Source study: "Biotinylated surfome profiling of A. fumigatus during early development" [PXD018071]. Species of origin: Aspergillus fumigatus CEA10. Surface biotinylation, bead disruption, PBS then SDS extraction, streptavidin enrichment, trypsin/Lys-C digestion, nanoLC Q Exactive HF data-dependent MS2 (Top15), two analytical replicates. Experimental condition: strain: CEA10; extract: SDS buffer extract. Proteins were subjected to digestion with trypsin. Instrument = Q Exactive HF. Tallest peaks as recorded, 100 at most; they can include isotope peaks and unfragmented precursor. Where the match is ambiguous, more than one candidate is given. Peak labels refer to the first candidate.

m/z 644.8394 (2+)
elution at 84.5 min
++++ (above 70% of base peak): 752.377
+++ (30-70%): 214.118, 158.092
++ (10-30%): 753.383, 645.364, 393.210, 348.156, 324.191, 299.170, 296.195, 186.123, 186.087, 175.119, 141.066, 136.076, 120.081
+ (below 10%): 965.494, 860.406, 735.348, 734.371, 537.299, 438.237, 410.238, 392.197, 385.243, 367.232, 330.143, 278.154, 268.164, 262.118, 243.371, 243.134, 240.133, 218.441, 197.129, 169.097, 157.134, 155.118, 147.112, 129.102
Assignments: 175.12: y1 +R | 752.38: y6 | 965.49: y8 +NV | 324.19: b3 +[Gln->pyro-Glu]-QIV | 438.24: b4 +N | 537.30: b5 +V | 158.09: y1-NH3 | 734.37: y6-H2O | 735.35: y6-NH3 | 197.13: a2 | 296.20: a3 | 410.24: a4 | 186.12: VN-CO internal | 214.12: VN internal | 330.14: PSY-H2O internal | 348.16: PSY internal | 136.08: imm(Y) | 753.38: y6 isotope
Matches:
- [Gln->pyro-Glu]-QIVNVPSYMVR, probability 90%
Mods: cyclisation to pyroglutamate on the N-terminus; Theoretical neutral mass: 1287.6645 Da; Error: -0.2 ppm; Intensity explained: 66%; Bond coverage: 4 of 10; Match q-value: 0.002; Protein: 40S ribosomal protein S9 (RPS9, A0A9P8SRP0); Residues: 195-205; Taxon: Aspergillus fumigatus; Observed mass: 1287.664 Da; Residues the ladder does not order: Q1-V3, P6-V10